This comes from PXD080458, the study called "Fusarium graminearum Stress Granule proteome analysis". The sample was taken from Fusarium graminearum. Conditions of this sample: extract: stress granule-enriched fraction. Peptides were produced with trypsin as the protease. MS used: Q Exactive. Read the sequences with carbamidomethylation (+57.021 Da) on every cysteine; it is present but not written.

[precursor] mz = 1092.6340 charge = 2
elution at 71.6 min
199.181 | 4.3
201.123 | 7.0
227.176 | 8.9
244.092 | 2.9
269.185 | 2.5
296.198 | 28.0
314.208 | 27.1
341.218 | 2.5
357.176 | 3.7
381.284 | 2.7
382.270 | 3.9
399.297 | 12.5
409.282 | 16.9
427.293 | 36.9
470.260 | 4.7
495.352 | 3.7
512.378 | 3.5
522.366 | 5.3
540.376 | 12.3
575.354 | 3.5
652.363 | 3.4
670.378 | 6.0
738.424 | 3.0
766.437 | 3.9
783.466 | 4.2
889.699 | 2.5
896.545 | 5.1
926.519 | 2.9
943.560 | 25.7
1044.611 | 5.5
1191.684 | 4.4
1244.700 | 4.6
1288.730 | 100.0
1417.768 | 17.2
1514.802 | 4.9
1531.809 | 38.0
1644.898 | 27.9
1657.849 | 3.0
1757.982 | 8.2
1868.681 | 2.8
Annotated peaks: 575.354 y5, 943.560 y9, 1044.611 y10 +T, 1191.684 y11 +F, 1288.730 y12 +P, 1417.768 y13 +E, 1531.809 y14 +N, 1644.898 y15 +I, 1757.982 y16 +I, 201.123 b2 +IS, 314.208 b3 +L, 427.293 b4 +L, 540.376 b5 +I, 896.545 b8 +INE, 1514.802 y14-NH3, 296.198 b3-H2O, 409.282 b4-H2O, 522.366 b5-H2O, 399.297 a4, 512.378 a5, 199.181 LL-CO internal, 227.176 LL internal, 244.092 NE internal, 341.218 IIN internal, 357.176 INE internal, 470.260 IINE internal
Best match: ISLLIINEPFTPSALTTVVR (confidence 0.99)
Elemental formula: C101H170N24O29
Calculated mass: 2183.2566 Da
Explained intensity: 89%
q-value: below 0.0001
Measured neutral mass: 2183.253 Da
Residues the ladder does not order: I1-S2, P12-L15, T16-R20